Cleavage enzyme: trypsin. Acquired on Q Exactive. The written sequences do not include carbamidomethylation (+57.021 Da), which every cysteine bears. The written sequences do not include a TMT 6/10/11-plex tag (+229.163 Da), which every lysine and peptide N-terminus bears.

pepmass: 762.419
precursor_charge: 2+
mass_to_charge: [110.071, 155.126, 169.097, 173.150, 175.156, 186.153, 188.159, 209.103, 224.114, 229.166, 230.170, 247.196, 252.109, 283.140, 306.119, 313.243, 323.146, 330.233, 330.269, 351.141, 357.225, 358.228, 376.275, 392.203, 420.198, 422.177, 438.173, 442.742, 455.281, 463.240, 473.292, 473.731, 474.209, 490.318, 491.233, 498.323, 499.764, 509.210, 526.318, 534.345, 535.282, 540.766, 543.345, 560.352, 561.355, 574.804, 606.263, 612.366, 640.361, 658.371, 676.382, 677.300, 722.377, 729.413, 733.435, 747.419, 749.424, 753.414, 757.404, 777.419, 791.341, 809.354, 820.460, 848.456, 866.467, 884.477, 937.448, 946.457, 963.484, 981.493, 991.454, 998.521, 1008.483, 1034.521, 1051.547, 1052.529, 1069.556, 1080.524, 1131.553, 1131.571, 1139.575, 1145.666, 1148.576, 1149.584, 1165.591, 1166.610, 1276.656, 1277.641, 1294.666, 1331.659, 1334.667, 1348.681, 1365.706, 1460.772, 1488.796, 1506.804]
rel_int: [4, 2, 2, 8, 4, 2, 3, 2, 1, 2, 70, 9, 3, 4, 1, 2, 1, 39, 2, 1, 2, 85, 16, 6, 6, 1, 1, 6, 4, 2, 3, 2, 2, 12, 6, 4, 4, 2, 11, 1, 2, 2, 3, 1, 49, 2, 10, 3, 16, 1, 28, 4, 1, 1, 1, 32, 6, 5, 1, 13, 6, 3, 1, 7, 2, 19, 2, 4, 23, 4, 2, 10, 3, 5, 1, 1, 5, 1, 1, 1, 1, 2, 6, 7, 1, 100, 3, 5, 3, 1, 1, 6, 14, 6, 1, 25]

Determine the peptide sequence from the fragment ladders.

Given a precursor m/z of 762.419 and a charge of 2+, the neutral mass equals 1522.823 Da.

y series | from C-terminus | start H2O + H+ (19.018):
y1 376.275: +357.257 = K(+229.16)
y2 490.318: +114.043 = N
y3 561.355: +71.037 = A
y4 676.382: +115.027 = D
y5 747.419: +71.037 = A
y6 884.477: +137.058 = H
y7 998.521: +114.044 = N
y8 1069.556: +71.035 = A
y9 1166.610: +97.054 = P
The whole peptide (MH+) lies 357.22 above the last y ion, matching Q with the terminal +229.16

The b ions, taken from the N-terminus, build up from a proton (1.007):
b1 358.228: +357.221 = Q with the terminal +229.16
b2 455.281: +97.053 = P
b3 526.318: +71.037 = A
b4 640.361: +114.043 = N
b5 777.419: +137.058 = H
b6 848.456: +71.037 = A
b7 963.484: +115.028 = D
b8 1034.521: +71.037 = A
Subtract the last b ion from the whole peptide (MH+, less water): 471.30 = maybe K(+229.16) + N; order not shown

Match: QPANHADANK, calculated mass 1522.826 Da.

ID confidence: confident
Assignments:
imm H: 110.071
PA internal: 169.097
HA internal: 209.103
NH-CO internal: 224.114
cleaved tag: 230.170
NH internal: 252.109
PAN internal: 283.140
ANH internal: 323.146
a1+: 330.233
b1+: 358.228
y1+: 376.275
PANH internal: 420.198
NHAD internal: 438.173
y6++: 442.742
b2+: 455.281
y2-NH3+: 473.292
b7-NH3++: 473.731
y2+: 490.318
PANHA internal: 491.233
a3+: 498.323
y7++: 499.764
b3+: 526.318
y8++: 535.282
y3-H2O+: 543.345
y3+: 561.355
y9-H2O++: 574.804
PANHAD internal: 606.263
a4+: 612.366
b4+: 640.361
y4-H2O+: 658.371
y4+: 676.382
y5-H2O+: 729.413
y5+: 747.419
a5+: 749.424
prec-H2O++: 753.414
b5+: 777.419
a6+: 820.460
b6+: 848.456
y6-H2O+: 866.467
y6+: 884.477
b7-NH3+: 946.457
b7+: 963.484
y7-NH3+: 981.493
y7+: 998.521
b8+: 1034.521
y8-H2O+: 1051.547
y8-NH3+: 1052.529
y8+: 1069.556
y9-NH3+: 1149.584
y9+: 1166.610